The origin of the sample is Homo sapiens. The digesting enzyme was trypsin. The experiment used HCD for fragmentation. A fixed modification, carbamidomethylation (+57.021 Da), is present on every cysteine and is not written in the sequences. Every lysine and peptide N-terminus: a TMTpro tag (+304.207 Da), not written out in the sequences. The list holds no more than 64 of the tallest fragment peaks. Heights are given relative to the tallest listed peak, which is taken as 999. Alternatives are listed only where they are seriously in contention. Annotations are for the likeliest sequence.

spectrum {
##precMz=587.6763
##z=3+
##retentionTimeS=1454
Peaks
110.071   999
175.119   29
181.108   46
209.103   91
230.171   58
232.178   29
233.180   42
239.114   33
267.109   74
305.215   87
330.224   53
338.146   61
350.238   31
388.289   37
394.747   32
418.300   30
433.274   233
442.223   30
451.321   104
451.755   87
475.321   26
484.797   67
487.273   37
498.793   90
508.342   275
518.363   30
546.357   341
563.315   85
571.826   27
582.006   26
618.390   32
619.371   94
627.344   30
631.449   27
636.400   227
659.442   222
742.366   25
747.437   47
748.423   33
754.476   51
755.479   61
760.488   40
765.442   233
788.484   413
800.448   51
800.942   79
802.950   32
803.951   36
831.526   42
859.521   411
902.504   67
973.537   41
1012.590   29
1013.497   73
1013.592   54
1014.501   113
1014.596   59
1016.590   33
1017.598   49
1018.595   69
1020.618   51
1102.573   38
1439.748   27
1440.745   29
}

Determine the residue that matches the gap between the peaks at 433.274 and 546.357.
The gap comes to 113.083. The residue that fits is leucine or isoleucine (L/I), residue mass 113.084.

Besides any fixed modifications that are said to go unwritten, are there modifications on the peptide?
No, nothing to report.

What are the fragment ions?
{"y_1 +K": 451.321, "y_2 +G": 508.342, "y_3 +Q": 636.400, "y_4 +E": 765.442, "y_5 +H": 902.504, "y_5^2+": 451.755, "y_6 +A": 973.537, "y_6^2+": 487.273, "y_7 +E": 1102.573, "b_1 +Q": 433.274, "b_2 +L": 546.357, "b_3 +I": 659.442, "b_4 +E": 788.484, "b_5 +A": 859.521, "b_6^2+ +H": 498.793, "b_7^2+ +E": 563.315, "b_8^2+ +Q": 627.344, "y_3-18": 618.390, "y_3-17": 619.371, "y_4-18": 747.437, "y_4-17": 748.423, "a_2": 518.363, "a_3": 631.449, "a_4": 760.488, "a_5": 831.526, "precursor-17^3+": 582.006, "int. AH-28": 181.108, "int. AH": 209.103, "int. HE-28": 239.114, "int. HE": 267.109, "int. EAH": 338.146, "immonium H": 110.071, "cleaved tag": 305.215}

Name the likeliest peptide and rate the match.
#1 QLIEAHEQGK, secure

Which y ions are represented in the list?
y1, y2, y3, y4, y5, y6 and y7.

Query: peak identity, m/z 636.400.
Assignment for m/z 636.400: y_3, i.e. the last 3 residues (QGK), charge 1+.

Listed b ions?
b1, b2, b3, b4, b5, b6, b7 and b8.

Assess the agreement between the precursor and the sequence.
The theoretical m/z is 587.6765, which gives an error of -0.4 ppm.